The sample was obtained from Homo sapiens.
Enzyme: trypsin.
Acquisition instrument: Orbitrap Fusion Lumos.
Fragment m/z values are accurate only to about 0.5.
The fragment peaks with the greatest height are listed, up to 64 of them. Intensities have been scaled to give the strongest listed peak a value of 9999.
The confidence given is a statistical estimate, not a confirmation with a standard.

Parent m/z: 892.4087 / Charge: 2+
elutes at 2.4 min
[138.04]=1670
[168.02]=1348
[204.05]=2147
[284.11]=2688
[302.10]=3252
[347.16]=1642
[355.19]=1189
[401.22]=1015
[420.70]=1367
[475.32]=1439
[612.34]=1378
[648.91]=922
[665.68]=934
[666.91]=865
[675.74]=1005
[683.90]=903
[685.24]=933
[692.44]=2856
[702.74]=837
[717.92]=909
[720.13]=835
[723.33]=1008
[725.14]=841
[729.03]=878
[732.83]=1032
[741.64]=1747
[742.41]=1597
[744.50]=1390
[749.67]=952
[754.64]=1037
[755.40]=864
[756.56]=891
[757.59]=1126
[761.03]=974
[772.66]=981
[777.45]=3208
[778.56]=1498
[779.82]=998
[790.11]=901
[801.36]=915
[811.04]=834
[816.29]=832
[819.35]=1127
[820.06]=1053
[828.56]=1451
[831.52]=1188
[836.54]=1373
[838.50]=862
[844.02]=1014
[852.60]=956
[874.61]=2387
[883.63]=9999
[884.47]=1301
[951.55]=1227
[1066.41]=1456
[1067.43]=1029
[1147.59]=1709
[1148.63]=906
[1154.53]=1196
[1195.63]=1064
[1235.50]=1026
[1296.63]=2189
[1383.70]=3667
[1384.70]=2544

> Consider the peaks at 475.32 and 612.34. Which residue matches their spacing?
Here the gap is 137.02, a match for histidine (H) with its residue mass of 137.06.

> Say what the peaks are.
y(3) (347.16), y(4) (475.32), y(5) (612.34), y(7) (836.54), y(8) (951.55), y(9) (1066.41), y(10) (1195.63), y(11) (1296.63), y(11)^2+ (648.91), y(12) (1383.70), y(12)^2+ (692.44), y(14)^2+ (777.45), b(3) (302.10), b(4) (401.22), b(3)-H2O (284.11), b(11)-H2O (1154.53), parent-H2O^2+ (883.63), y(9) isotope (1067.43), y(12) isotope (1384.70)

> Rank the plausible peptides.
ETAVSTEDDSHHKAEK, probability 0.99

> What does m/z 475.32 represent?
m/z 475.32 is identified as y(4), representing the last 4 residues (KAEK), charge 1+.

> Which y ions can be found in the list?
y3, y4, y5, y7, y8, y9, y10, y11, y12 and y14.

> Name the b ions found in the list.
b3 and b4.

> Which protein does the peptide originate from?
SPARC-like protein 1 (SPARCL1, Q14515), residues 55 to 70.